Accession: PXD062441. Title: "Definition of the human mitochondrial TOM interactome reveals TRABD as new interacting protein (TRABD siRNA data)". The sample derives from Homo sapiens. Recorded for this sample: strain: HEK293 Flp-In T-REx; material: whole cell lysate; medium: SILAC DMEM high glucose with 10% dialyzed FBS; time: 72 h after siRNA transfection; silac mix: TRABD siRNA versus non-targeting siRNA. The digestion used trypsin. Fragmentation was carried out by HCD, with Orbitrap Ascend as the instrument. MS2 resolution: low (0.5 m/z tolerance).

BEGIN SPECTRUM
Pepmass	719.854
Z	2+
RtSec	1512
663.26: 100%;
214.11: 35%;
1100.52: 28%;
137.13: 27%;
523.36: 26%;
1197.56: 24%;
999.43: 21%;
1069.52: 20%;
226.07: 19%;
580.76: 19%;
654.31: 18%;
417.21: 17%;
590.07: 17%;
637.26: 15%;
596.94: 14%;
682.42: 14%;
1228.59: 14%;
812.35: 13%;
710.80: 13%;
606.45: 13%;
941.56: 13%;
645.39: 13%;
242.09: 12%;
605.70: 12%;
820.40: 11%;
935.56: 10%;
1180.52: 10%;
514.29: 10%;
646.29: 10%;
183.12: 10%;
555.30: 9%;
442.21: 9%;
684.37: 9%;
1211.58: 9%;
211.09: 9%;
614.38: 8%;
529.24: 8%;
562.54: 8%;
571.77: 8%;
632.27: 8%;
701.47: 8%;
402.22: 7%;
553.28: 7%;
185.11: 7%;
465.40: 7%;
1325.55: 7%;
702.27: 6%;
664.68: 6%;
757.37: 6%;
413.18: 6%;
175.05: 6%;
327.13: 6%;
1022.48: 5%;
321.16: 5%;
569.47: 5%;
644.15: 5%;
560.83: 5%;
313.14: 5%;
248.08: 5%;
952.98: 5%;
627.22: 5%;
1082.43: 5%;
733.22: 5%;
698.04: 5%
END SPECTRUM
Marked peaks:
y3 +K[+8.0142]DF 417.21
y4 +K[+8.0142] 553.28
y5 +E 682.42
y8 +SDD 999.43
y9 +T 1100.52
y10 +Q 1228.59
y11 +P 1325.55
y11 2+ 663.26
b2 +LP 211.09
b7 757.37
b9 +EK[+8.0142] 1022.48
y9-H2O 1082.43
y10-NH3 1211.58
y11-H2O 2+ 654.31
b3-H2O 321.16
a2 183.12
parent-H2O 2+ 710.80
First choice: LPQTSDDEK[+8.0142]K[+8.0142]DF (secure, 99%)
Modifications: a heavy SILAC label on K9 and a heavy SILAC label on K10
Theoretical neutral mass: 1437.6958 Da
Share of listed intensity explained: 36%
Bonds covered: 7 of 11
Protein: SRA stem-loop-interacting RNA-binding protein, mitochondrial (SLIRP, Q9GZT3)
Residues: 98-109
Organism: Homo sapiens
Order not shown by the fragments: S5-D7, K10-F12